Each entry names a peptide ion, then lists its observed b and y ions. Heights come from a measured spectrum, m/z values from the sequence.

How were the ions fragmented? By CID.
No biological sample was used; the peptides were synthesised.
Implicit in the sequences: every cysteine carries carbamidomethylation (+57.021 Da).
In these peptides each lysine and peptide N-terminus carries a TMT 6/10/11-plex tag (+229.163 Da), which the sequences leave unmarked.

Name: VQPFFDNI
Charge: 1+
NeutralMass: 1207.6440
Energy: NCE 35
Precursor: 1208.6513
mass_to_charge: [457.297, 554.350, 655.309, 701.418, 752.361, 848.487, 880.420, 963.514, 1077.557]
intensity: [29.0, 2.0, 1.0, 14.0, 12.0, 18.0, 5.0, 100.0, 35.0]
assignment: ["b2", "b3", "y5", "b4", "y6", "b5", "y7", "b6", "b7"]

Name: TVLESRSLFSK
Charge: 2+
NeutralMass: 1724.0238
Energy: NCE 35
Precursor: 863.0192
mass_to_charge: [331.218, 376.276, 430.286, 458.277, 463.308, 483.800, 501.793, 527.316, 543.370, 558.335, 591.838, 610.376, 631.869, 648.380, 672.413, 675.385, 697.914, 723.460, 759.445, 810.492, 915.546, 966.593, 1002.578, 1053.625, 1115.662, 1182.668, 1262.731, 1295.752, 1349.763, 1394.820]
intensity: [23.0, 27.0, 34.0, 3.0, 33.0, 2.0, 2.0, 61.0, 35.0, 2.0, 4.0, 33.0, 5.0, 5.0, 84.0, 7.0, 10.0, 23.0, 11.0, 59.0, 28.0, 9.0, 9.0, 100.0, 16.0, 21.0, 24.0, 29.0, 19.0, 23.0]
assignment: ["b1", "y1", "b2", "b6 2+", "y2", "y6 2+", "b7 2+", "y7 2+", "b3", "b8 2+", "y8 2+", "y3", "b9 2+", "y9 2+", "b4", "b10 2+", "y10 2+", "y4", "b5", "y5", "b6", "y6", "b7", "y7", "b8", "y8", "b9", "y9", "b10", "y10"]

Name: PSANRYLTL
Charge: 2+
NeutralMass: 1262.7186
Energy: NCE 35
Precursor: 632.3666
mass_to_charge: [233.150, 378.222, 414.255, 425.743, 459.753, 469.259, 485.292, 509.297, 516.295, 566.819, 599.335, 665.398, 755.436, 779.441, 850.478, 918.500, 937.510, 1031.583, 1132.631]
intensity: [13.0, 47.0, 13.0, 1.0, 19.0, 2.0, 14.0, 2.0, 60.0, 100.0, 11.0, 4.0, 6.0, 8.0, 9.0, 3.0, 12.0, 10.0, 1.0]
assignment: ["y2", "b5 2+", "b2", "y7 2+", "b6 2+", "y8 2+", "b3", "y4", "b7 2+", "b8 2+", "b4", "y5", "b5", "y6", "y7", "b6", "y8", "b7", "b8"]

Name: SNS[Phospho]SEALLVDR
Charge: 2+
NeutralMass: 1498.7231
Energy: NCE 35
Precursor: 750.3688
mass_to_charge: [290.146, 317.202, 343.713, 389.214, 431.245, 502.298, 592.271, 598.244, 615.382, 685.276, 686.420, 814.318, 815.462, 885.355, 902.494, 998.439, 1069.493, 1111.523, 1183.535, 1210.592, 1325.619]
intensity: [11.0, 10.0, 2.0, 18.0, 11.0, 35.0, 2.0, 6.0, 21.0, 2.0, 83.0, 27.0, 20.0, 28.0, 100.0, 33.0, 7.0, 19.0, 4.0, 16.0, 44.0]
assignment: ["y2", "b1", "y6 2+", "y3", "b2", "y4", "y10 2+", "b3", "y5", "b4", "y6", "b5", "y7", "b6", "y8", "b7", "y9", "b8", "y10", "b9", "b10"]

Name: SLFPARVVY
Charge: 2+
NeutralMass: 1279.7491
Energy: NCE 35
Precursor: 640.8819
mass_to_charge: [281.150, 317.202, 430.286, 451.276, 500.811, 536.319, 550.345, 577.355, 607.356, 674.407, 704.409, 745.445, 851.477, 901.546, 964.561, 1000.614, 1099.682]
intensity: [4.0, 23.0, 30.0, 96.0, 51.0, 82.0, 100.0, 90.0, 3.0, 1.0, 60.0, 17.0, 47.0, 1.0, 34.0, 3.0, 2.0]
assignment: ["y2", "b1", "b2", "b6 2+", "b7 2+", "y4", "b8 2+", "b3", "y5", "b4", "y6", "b5", "y7", "b6", "y8", "b7", "b8"]

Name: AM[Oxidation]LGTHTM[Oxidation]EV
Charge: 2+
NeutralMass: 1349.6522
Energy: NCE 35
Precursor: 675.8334
mass_to_charge: [394.164, 428.731, 448.243, 479.255, 495.212, 552.773, 561.327, 617.294, 618.348, 632.271, 719.396, 733.319, 790.340, 856.455, 957.503]
intensity: [10.0, 10.0, 6.7, 26.7, 13.3, 66.7, 10.0, 100.0, 53.3, 33.3, 16.7, 3.3, 6.7, 36.7, 20.0]
assignment: ["y3", "b6 2+", "b2", "b7 2+", "y4", "b8 2+", "b3", "b9 2+", "b4", "y5", "b5", "y6", "y7", "b6", "b7"]

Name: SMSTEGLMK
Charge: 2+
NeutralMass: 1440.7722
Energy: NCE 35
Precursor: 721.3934
mass_to_charge: [317.202, 376.276, 448.243, 507.316, 535.275, 620.400, 636.322, 677.422, 765.365, 806.464, 822.386, 907.512, 935.471, 994.544, 1066.511, 1125.584]
intensity: [26.0, 48.0, 25.0, 54.0, 24.0, 14.0, 20.0, 100.0, 71.0, 28.0, 29.0, 46.0, 57.0, 57.0, 44.0, 31.0]
assignment: ["b1", "y1", "b2", "y2", "b3", "y3", "b4", "y4", "b5", "y5", "b6", "y6", "b7", "y7", "b8", "y8"]

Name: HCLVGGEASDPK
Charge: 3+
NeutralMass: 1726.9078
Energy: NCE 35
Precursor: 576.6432
mass_to_charge: [237.168, 294.681, 320.676, 367.229, 370.210, 373.716, 376.276, 398.720, 473.328, 491.753, 495.259, 527.260, 544.793, 588.355, 601.335, 628.301, 640.344, 675.387, 676.827, 739.412, 746.425, 796.434, 982.498, 1255.594]
intensity: [4.0, 1.0, 1.0, 1.0, 3.0, 1.0, 5.0, 2.0, 61.0, 14.0, 2.0, 26.0, 7.0, 8.0, 1.0, 100.0, 2.0, 12.0, 5.0, 5.0, 5.0, 1.0, 1.0, 2.0]
assignment: ["y2 2+", "y3 2+", "b3 2+", "b1", "b4 2+", "y5 2+", "y1", "b5 2+", "y2", "b7 2+", "y8 2+", "b2", "y9 2+", "y3", "y10 2+", "b10 2+", "b3", "y4", "b11 2+", "b4", "y5", "b5", "b7", "b10"]

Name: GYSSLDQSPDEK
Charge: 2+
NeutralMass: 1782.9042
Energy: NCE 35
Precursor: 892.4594
mass_to_charge: [376.276, 450.255, 505.318, 580.803, 620.345, 749.367, 804.430, 852.430, 980.489, 1164.573, 1279.600, 1334.664, 1408.643]
intensity: [18.0, 14.0, 82.0, 4.0, 21.0, 20.0, 1.0, 3.0, 5.0, 20.0, 100.0, 6.0, 17.0]
assignment: ["y1", "b2", "y2", "y8 2+", "y3", "y11 2+", "y5", "b6", "b7", "b9", "b10", "y10", "b11"]

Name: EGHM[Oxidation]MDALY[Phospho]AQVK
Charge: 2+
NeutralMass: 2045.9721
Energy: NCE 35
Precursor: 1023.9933
mass_to_charge: [359.213, 376.276, 416.234, 475.344, 509.220, 553.293, 603.403, 608.812, 674.440, 687.277, 700.329, 722.796, 786.825, 816.380, 831.369, 836.359, 844.891, 917.469, 946.396, 1030.554, 1101.591, 1130.517, 1216.618, 1347.658, 1373.547, 1444.584, 1494.693, 1572.643, 1631.752, 1671.711, 1688.774]
intensity: [11.0, 27.0, 5.0, 10.0, 2.0, 14.0, 8.0, 1.0, 17.0, 2.0, 7.0, 2.0, 3.0, 2.0, 8.0, 3.0, 5.0, 15.0, 84.0, 7.0, 100.0, 9.0, 14.0, 12.0, 6.0, 4.0, 4.0, 5.0, 1.0, 13.0, 5.0]
assignment: ["b1", "y1", "b2", "y2", "b7 2+", "b3", "y3", "y8 2+", "y4", "b9 2+", "b4", "b10 2+", "b11 2+", "y11 2+", "b5", "b12 2+", "y12 2+", "y5", "b6", "y6", "y7", "b8", "y8", "y9", "b9", "b10", "y10", "b11", "y11", "b12", "y12"]

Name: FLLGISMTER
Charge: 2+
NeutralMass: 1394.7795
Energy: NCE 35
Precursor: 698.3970
mass_to_charge: [304.162, 368.687, 377.239, 405.209, 490.323, 536.250, 603.407, 623.282, 660.428, 736.366, 773.512, 793.387, 860.544, 906.471, 991.585, 1019.555, 1092.632, 1221.675]
intensity: [3.0, 1.0, 76.0, 5.0, 84.0, 12.0, 75.0, 29.0, 62.0, 15.0, 53.0, 100.0, 57.0, 83.0, 23.0, 83.0, 16.0, 39.0]
assignment: ["y2", "y6 2+", "b1", "y3", "b2", "y4", "b3", "y5", "b4", "y6", "b5", "y7", "b6", "y8", "b7", "y9", "b8", "b9"]